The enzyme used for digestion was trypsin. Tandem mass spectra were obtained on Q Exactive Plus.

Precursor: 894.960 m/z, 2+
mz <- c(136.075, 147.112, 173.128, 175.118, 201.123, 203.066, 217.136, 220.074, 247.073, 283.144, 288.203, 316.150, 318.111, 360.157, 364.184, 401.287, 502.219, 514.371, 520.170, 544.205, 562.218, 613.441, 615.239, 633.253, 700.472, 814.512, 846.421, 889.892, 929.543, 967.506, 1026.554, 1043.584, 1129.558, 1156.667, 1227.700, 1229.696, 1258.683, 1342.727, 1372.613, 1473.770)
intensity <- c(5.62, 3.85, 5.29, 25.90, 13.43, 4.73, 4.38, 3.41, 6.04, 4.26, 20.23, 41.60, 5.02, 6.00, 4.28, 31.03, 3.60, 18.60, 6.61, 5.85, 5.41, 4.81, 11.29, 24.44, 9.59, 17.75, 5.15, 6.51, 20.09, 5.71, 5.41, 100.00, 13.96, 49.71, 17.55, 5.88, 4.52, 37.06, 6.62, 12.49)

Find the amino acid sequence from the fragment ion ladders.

For precursor m/z 894.960 and charge 2+: neutral mass 1787.905 Da.

y series (read from the C-terminus; start 19.018, water plus a proton):
y1 175.118: +156.100 = R
y2 288.203: +113.085 = L/I
y3 401.287: +113.084 = L/I
y4 514.371: +113.084 = L/I
y5 613.441: +99.070 = V
y6 700.472: +87.031 = S
y7 814.512: +114.040 = N
y8 929.543: +115.031 = D
y9 1043.584: +114.041 = N
y10 1156.667: +113.083 = L/I
y11 1227.700: +71.033 = A
y12 1342.727: +115.027 = D
y13 1473.770: +131.043 = M
Last y ion to MH+: 315.14 = a gap of unknown composition

b-ion ladder, read starting at the N-terminus, from a single proton (1.007):
b2 203.066: +202.059 = perhaps A + M, or D + S (order unknown)
b3 316.150: +113.084 = L/I
b5 562.218: +246.068 = perhaps D + M (order unknown)
b6 633.253: +71.035 = A

That gives [202.059]LMDALNDNSVLLLR; these steps do not settle the rest. L is written for L/I.

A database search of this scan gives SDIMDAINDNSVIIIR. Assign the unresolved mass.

SD accounts for the 202.059 gap (calc. 202.059).
Peptide mass: 1787.909 Da (calculated).

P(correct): 99%
Assignments:
1043.584  y9
1156.667  y10
316.150  b3
1342.727  y12
401.287  y3
175.118  y1
633.253  b6
288.203  y2
929.543  y8
514.371  y4
814.512  y7
1227.700  y11
1473.770  y13
615.239  b6-18
700.472  y6
247.073  internal MD
360.157  internal DIM
544.205  b5-18
1026.554  y9-17
562.218  b5
318.111  internal MDA
613.441  y5
203.066  b2